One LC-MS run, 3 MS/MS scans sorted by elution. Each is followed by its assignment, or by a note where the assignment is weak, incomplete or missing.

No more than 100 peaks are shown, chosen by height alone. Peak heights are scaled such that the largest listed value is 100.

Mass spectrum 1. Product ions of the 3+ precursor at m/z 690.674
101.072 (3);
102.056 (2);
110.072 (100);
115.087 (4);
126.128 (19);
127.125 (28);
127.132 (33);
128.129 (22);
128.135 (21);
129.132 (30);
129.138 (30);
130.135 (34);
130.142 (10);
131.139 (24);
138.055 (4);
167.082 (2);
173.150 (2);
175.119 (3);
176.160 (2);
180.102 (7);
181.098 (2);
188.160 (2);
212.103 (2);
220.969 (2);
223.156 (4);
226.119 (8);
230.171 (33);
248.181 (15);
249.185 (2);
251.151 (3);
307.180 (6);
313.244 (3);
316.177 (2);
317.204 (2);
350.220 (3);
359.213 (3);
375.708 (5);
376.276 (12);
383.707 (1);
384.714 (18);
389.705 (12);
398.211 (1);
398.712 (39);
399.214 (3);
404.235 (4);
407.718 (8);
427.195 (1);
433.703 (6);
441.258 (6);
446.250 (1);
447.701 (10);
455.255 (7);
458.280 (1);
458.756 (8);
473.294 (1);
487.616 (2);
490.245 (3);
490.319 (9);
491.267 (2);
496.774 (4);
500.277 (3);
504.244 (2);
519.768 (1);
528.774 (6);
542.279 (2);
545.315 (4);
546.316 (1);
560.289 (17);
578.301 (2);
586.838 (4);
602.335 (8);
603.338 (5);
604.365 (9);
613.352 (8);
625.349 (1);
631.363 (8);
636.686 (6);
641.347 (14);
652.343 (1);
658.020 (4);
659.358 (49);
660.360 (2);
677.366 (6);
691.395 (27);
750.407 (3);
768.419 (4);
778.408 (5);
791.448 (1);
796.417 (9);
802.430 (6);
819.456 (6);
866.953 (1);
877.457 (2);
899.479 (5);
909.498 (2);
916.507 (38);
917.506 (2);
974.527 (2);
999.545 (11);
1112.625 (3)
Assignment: [+229.1629]-SSSS[+79.9663]VHLM[+15.9949]PQSNNK[+229.1629]
Confidence in the match: highly likely
Backbone bonds with an ion: 10 of 13 | Source protein: Calcium/calmodulin-dependent protein kinase type II subunit gamma (Camk2g, Q923T9)
Ions assigned: 110.072 imm H, 659.358 b_5-H3PO4, 398.712 b_6-H3PO4²⁺, 916.507 y_6, 130.135 tag reporter, 127.132 tag reporter, 230.171 intact tag, 129.132 tag reporter, 129.138 tag reporter, 127.125 tag reporter, 131.139 tag reporter, 128.129 tag reporter, 128.135 tag reporter, 126.128 tag reporter, 560.289 b_4-H3PO4, 376.276 y_1, 999.545 y_7-CH4SO, 447.701 b_6²⁺, 130.142 tag reporter, 490.319 y_2, 796.417 b_6-H3PO4, 604.365 y_3, 458.756 y_6²⁺, 226.119 int. PQ, 455.255 b_7-H3PO4²⁺, 528.774 b_8-H3PO4²⁺, 819.456 y_5, 802.430 y_5-NH3, 899.479 y_6-NH3, 658.020 precursor-H3PO4³⁺, 223.156 int. HL-CO, 404.235 b_2, 251.151 int. HL, 101.072 imm Q, 350.220 int. VHL, 1112.625 y_8-CH4SO, 399.214 b_6-H3PO4²⁺ M+1, 504.244 b_7²⁺, 317.204 b_1, 909.498 b_7-H3PO4, 491.267 b_3, 917.506 y_6 M+1, 660.360 b_5-H3PO4 M+1, 427.195 int. PQSN, 473.294 y_2-NH3

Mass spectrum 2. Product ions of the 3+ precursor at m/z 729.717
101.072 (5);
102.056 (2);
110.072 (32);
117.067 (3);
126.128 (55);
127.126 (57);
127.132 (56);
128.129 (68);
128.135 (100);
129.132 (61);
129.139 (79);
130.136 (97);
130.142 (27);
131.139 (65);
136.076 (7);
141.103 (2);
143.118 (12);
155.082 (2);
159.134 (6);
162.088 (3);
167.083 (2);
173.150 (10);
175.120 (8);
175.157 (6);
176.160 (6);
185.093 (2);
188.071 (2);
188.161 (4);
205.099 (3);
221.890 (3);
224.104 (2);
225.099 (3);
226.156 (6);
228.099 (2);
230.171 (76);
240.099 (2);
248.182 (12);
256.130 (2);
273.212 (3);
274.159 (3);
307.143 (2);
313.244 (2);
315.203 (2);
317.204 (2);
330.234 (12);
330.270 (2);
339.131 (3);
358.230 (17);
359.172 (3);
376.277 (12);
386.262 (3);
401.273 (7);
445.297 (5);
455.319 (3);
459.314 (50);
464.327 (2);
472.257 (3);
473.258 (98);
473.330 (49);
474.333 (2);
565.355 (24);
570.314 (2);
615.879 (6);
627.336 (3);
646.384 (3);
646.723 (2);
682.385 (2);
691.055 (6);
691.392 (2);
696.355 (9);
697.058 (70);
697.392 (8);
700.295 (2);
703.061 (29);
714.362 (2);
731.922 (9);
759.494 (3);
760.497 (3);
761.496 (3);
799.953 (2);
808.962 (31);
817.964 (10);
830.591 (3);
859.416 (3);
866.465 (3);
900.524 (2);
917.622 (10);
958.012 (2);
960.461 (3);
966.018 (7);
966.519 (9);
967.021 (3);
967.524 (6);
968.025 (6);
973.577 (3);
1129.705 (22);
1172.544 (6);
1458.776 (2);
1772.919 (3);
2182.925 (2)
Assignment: [+229.1629]-QDPGS[+79.9663]YTPDSK[+229.1629]PK[+229.1629]
Confidence in the match: more likely than not
Not ruled out: [+229.1629]-QDPGSYT[+79.9663]PDSK[+229.1629]PK[+229.1629] - less likely
Source protein: Membrane protein MLC1 (Mlc1, Q8VHK5)
Ions assigned, assuming the first: 128.135 tag reporter, 473.258 b_2, 130.136 tag reporter, 129.139 tag reporter, 230.171 intact tag, 697.058 precursor-H3PO4³⁺, 128.129 tag reporter, 131.139 tag reporter, 129.132 tag reporter, 127.126 tag reporter, 127.132 tag reporter, 126.128 tag reporter, 459.314 y_4²⁺, 473.330 y_2, 808.962 y_11-H3PO4²⁺, 130.142 tag reporter, 565.355 y_6²⁺, 1129.705 y_6, 358.230 b_1, 330.234 a_1, 376.277 y_1, 917.622 y_4, 731.922 y_9-H3PO4²⁺, 696.355 b_5-H3PO4, 697.392 precursor-H3PO4³⁺ M+1, 136.076 imm Y, 1172.544 b_9-H3PO4, 615.879 y_7²⁺, 445.297 int. SK[+229.1629], 101.072 imm Q, 859.416 b_6-H3PO4, 960.461 b_7-H3PO4, 455.319 y_2-H2O, 866.465 y_12-H3PO4²⁺, 830.591 y_3, 627.336 b_4, 155.082 int. PG, 570.314 b_3, 474.333 y_2 M+1

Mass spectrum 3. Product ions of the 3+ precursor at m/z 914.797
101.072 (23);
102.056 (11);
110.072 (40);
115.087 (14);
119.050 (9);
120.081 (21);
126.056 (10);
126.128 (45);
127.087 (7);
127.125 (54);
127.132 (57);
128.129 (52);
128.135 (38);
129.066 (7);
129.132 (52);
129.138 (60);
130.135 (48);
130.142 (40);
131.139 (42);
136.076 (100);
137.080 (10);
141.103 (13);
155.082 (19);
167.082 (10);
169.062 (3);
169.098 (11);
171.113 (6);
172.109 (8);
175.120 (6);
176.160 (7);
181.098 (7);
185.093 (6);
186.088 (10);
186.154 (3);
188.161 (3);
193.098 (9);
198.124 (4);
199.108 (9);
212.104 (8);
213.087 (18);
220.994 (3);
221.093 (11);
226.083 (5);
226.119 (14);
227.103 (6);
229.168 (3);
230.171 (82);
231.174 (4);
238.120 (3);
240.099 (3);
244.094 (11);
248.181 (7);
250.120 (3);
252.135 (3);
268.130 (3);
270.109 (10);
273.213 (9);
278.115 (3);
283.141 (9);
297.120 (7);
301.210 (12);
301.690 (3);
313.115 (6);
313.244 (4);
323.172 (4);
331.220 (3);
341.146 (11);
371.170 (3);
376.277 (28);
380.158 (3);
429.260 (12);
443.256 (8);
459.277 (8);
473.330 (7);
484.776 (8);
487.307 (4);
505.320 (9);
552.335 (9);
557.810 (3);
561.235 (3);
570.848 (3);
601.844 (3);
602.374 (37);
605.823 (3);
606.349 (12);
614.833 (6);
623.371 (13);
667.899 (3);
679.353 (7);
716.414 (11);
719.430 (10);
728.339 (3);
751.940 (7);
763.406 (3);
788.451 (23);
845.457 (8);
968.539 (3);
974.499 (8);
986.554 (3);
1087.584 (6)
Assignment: [+229.1629]-TQFLS[+79.9663]PTQNESLLEENPEK[+229.1629]
Confidence in the match: almost certain
Backbone bonds with an ion: 11 of 18 | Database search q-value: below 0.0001 | Source protein: AP-3 complex subunit beta-2 (Ap3b2, Q9JME5)
Ions assigned: 230.171 intact tag, 129.138 tag reporter, 127.132 tag reporter, 127.125 tag reporter, 129.132 tag reporter, 128.129 tag reporter, 130.135 tag reporter, 126.128 tag reporter, 131.139 tag reporter, 130.142 tag reporter, 128.135 tag reporter, 602.374 y_3, 376.277 y_1, 101.072 imm Q, 788.451 b_5-H3PO4, 120.081 imm F, 606.349 b_3, 341.146 int. ENP, 716.414 y_4, 102.056 imm E, 719.430 b_4, 505.320 y_2, 974.499 y_6, 459.277 b_2, 845.457 y_5, 1087.584 y_7, 487.307 y_2-H2O, 231.174 intact tag M+1, 986.554 b_7-H3PO4, 331.220 b_1, 301.690 y_3²⁺

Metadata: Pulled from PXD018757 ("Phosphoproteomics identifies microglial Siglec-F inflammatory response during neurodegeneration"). The biological source of the sample is Mus musculus. Experimental condition: method: TMT labelled, phosphopeptide enrichment, LC-MS/MS. Digestion protease: trypsin. Dissociation method: HCD.